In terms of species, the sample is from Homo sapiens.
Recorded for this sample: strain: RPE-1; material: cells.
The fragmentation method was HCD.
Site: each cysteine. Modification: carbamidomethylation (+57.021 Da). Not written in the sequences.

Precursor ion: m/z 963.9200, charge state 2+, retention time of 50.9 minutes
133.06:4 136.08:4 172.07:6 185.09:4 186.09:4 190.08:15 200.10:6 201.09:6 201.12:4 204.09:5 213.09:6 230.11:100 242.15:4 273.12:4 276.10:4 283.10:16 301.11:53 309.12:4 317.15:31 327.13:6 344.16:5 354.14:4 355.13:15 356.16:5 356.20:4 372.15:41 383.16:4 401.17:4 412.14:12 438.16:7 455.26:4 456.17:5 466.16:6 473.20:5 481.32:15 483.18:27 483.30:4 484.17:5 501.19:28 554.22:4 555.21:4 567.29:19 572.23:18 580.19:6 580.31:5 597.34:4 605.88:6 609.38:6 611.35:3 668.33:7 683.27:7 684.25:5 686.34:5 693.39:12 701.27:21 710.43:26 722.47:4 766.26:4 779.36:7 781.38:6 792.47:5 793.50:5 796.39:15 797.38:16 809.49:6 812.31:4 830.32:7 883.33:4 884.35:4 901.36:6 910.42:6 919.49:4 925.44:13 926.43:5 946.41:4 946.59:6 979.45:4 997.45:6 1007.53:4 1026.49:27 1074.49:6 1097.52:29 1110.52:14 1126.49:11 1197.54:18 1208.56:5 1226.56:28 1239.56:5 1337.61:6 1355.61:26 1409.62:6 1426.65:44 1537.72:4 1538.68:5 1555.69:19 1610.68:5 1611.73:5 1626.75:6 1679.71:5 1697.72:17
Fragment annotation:
  133.06 y1 +N
  230.11 y2 +P
  317.15 y3 +S
  567.29 y5 +HI
  668.33 y6 +T
  796.39 y7 +Q
  925.44 y8 +E
  1026.49 y9 +T
  1097.52 y10 +A
  1226.56 y11 +E
  1355.61 y12 +E
  1426.65 y13 +A
  1555.69 y14 +E
  301.11 b3 +N[+0.9840]GQ
  372.15 b4 +A
  501.19 b5 +E
  572.23 b6 +A
  701.27 b7 +E
  830.32 b8 +E
  901.36 b9 +A
  1610.68 b15
  1697.72 b16 +S
  213.09 y2-NH3
  779.36 y7-NH3
  1208.56 y11-H2O
  1337.61 y12-H2O
  1409.62 y13-NH3
  1538.68 y14-NH3
  283.10 b3-H2O
  354.14 b4-H2O
  355.13 b4-NH3
  483.18 b5-H2O
  484.17 b5-NH3
  554.22 b6-H2O
  683.27 b7-H2O
  684.25 b7-NH3
  812.31 b8-H2O
  883.33 b9-H2O
  1679.71 b16-H2O
  273.12 a3
  344.16 a4
  473.20 a5
  185.09 int. SP
  186.09 int. GQ
  200.10 int. QA
  201.09 int. AE
  201.12 int. IS
  401.17 int. AEAE
Candidate: N[+0.9840]GQAEAEEATEQTHISPN (prob. 65%); alternatively NGQ[+0.9840]AEAEEATEQTHISPN (prob. 35%)
Source protein: Transcription factor SOX-9 (SOX9, P48436)
Protein positions: 184-201